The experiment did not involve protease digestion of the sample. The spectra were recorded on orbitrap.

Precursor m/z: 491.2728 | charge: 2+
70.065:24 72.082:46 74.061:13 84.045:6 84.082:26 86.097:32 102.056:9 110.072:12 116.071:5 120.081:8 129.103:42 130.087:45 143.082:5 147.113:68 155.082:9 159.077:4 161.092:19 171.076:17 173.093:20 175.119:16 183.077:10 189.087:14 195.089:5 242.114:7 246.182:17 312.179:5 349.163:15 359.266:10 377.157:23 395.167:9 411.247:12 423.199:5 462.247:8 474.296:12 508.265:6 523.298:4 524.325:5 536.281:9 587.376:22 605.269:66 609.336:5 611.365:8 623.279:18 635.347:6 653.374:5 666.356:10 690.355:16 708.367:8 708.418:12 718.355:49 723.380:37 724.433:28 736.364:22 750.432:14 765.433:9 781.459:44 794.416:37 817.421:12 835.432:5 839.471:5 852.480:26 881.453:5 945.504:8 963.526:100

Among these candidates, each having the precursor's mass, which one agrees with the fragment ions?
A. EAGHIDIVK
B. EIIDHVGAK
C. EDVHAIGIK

A, namely EAGHIDIVK.

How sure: very high
Peaks accounted for:
72.082: V immonium
84.045: E-H2O immonium
84.082: K-NH3 immonium
86.097: L/I immonium
102.056: a1
110.072: H immonium
129.103: y1-H2O
130.087: y1-NH3
147.113: y1
173.093: a2
183.077: b2-H2O
195.089: internal-GH
246.182: y2
359.266: y3
377.157: b4-H2O
395.167: b4
423.199: internal-GHID
474.296: y4
587.376: y5
605.269: b6-H2O
623.279: b6
708.367: a7
718.355: b7-H2O
724.433: y6
736.364: b7
781.459: y7
817.421: b8-H2O
835.432: b8